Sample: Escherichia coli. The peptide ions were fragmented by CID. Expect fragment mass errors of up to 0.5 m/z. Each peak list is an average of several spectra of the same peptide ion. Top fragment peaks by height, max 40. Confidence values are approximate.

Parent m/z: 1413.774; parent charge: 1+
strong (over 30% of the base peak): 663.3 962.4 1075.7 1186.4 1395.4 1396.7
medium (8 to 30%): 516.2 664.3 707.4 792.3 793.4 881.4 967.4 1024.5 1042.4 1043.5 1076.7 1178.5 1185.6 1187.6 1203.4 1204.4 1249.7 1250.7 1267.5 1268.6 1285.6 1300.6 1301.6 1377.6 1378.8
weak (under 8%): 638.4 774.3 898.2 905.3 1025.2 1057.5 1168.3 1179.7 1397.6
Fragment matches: y6 516.2, y7 663.3, y7+i 664.3, y8 792.3, y8+i 793.4, y9 905.3, y10 962.4, b9-H2O 967.4, b10-H2O 1024.5, b10 1042.4, b10+i 1043.5, b12-H2O 1178.5, b12-H2O+i 1179.7, y12-H2O 1185.6, b13-H2O 1249.7, b13-H2O+i 1250.7, b13 1267.5, b13+i 1268.6, y13 1300.6, y13+i 1301.6, precursor-NH3 1396.7
Proposed peptide: LPQLGIEFSGPGAK - secure, 99%
Modified residues: none | Explained intensity: 48% | Bond coverage: 8 of 13 | Protein match: Stringent starvation protein A (sspA, P0ACA3) | Protein positions: 168-181 | Stretches of unproven order: P2-L4, S9-G10, P11-A13